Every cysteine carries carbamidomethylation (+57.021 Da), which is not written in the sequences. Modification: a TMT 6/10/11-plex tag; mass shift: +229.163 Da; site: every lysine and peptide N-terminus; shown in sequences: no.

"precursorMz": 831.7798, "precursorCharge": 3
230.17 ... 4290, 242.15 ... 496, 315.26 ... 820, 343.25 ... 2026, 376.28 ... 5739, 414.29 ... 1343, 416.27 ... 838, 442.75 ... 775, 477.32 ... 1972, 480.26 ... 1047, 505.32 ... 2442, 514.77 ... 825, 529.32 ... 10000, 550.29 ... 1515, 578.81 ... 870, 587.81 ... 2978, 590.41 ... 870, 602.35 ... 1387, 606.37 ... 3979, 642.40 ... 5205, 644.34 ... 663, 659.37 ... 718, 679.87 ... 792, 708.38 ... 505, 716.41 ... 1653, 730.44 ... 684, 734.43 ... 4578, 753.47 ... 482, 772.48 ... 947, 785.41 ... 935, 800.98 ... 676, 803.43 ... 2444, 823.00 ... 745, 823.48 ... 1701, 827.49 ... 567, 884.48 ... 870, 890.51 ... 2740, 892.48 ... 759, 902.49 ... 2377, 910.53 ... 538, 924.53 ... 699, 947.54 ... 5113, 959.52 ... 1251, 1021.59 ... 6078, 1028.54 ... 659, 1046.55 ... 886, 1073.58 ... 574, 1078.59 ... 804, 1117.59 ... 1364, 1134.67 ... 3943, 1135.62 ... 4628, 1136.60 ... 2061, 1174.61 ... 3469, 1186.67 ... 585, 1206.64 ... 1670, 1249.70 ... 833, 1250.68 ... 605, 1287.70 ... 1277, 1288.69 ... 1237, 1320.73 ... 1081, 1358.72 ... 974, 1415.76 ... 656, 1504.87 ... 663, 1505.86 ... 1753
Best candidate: SVWGGSVGSAGLAGMGGVQTEK
Match probability: 99%
Also possible: none in contention
Mass error: +3.1 ppm
Explained intensity: 45%
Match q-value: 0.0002
Protein match: Keratin, type I cytoskeletal 18 (Krt18, Q5BJY9)
Residues: 52-73
Organism: Rattus norvegicus
Precursor neutral mass: 2492.318 Da
What each peak is: 376.28 is y1; 505.32 is y2; 606.37 is y3; 734.43 is y4; 890.51 is y6; 947.54 is y7; 1078.59 is y8; 1206.64 is y10; 416.27 is b2; 602.35 is b3; 659.37 is b4; 803.43 is b6; 902.49 is b7; 959.52 is b8; 1046.55 is b9; 1117.59 is b10; 1174.61 is b11; 1287.70 is b12; 1358.72 is b13; 1415.76 is b14; 679.87 is y12-H2O²⁺; 785.41 is b6-H2O; 884.48 is b7-H2O; 1028.54 is b9-H2O; 242.15 is internal-AGL; 230.17 is tag ion

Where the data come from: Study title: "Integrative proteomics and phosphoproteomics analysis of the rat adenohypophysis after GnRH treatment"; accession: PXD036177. Sample species: Rattus norvegicus. Conditions of this sample: material: adenohypophysis; multiplexed conditions: negative control and GnRH (gonadorelin) treated. The digest was prepared with trypsin. Instrument: Q Exactive HF (fragmentation by HCD).